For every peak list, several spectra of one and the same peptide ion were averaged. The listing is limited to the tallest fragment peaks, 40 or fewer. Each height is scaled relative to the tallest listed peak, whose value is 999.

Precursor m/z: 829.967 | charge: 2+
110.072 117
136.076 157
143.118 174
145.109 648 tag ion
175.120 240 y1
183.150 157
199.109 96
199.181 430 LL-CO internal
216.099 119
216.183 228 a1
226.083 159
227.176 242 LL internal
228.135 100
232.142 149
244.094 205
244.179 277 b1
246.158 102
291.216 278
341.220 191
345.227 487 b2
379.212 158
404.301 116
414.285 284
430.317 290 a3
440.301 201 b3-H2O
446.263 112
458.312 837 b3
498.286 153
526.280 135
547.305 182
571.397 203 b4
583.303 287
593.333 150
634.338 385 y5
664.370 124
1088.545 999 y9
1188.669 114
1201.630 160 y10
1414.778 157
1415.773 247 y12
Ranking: {"[iTRAQ4plex]-VTLLPLEDC[Carbamidomethyl]VISR": "high"}
Theoretical neutral mass: 1657.9195 Da | Backbone bonds with an ion: 6 of 12 | From protein: Structural maintenance of chromosomes protein 2 (MAL13P1.96, Q8IED2) | Species: Plasmodium falciparum

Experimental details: The specimen is from Plasmodium falciparum. Acquired with HCD fragmentation.